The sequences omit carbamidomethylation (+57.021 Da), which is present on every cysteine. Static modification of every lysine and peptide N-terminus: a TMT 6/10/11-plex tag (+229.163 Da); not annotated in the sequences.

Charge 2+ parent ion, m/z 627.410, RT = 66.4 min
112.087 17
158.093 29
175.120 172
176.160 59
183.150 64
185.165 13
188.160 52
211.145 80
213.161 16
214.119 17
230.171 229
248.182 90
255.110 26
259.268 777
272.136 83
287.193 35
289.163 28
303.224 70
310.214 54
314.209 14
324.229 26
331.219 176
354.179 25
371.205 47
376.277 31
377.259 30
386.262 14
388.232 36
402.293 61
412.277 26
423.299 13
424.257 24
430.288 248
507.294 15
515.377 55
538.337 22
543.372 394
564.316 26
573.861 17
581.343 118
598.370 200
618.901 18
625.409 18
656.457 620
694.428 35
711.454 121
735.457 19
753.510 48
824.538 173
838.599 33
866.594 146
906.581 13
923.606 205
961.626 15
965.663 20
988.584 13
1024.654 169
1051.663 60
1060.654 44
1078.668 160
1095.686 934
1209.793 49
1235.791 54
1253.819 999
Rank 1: TVILPIVNR
Confidence: confident, 99%
Mods: only the fixed ones; Chemical formula: C55[13C]4H105N14[15N]O14; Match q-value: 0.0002; Protein: Valine--tRNA ligase (valS, Q05873); Residues: 249-257; Protein's organism: Bacillus subtilis; Observed mass: 1252.805 Da; Order not fixed by the main ion series: none
Peak annotations: 1253.819 [precursor] | 656.457 [b4] | 543.372 [b3] | 430.288 [b2] | 230.171 [intact tag] | 923.606 [y8] | 598.370 [y5] | 331.219 [b1] | 824.538 [y7] | 175.120 [y1] | 866.594 [b6] | 711.454 [y6] | 581.343 [y5-NH3] | 272.136 [y2-NH3] | 211.145 [internal LP] | 303.224 [a1] | 183.150 [internal LP-CO] | 402.293 [a2] | 515.377 [a3] | 310.214 [internal PIV] | 753.510 [b5] | 371.205 [y3-NH3] | 388.232 [y3] | 694.428 [y6-NH3] | 838.599 [a6] | 158.093 [y1-NH3] | 289.163 [y2] | 412.277 [b2-H2O] | 324.229 [internal ILP] | 424.257 [internal PIVN] | 965.663 [b7] | 618.901 [precursor-NH3^2] | 112.087 [R-NH3 immonium] | 214.119 [internal VN] | 213.161 [internal VI] | 423.299 [internal VILP] | 185.165 [internal VI-CO] | 906.581 [y8-NH3]

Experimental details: The sample was taken from Bacillus subtilis PY79. Digested with trypsin. Analysis was carried out on Orbitrap Fusion.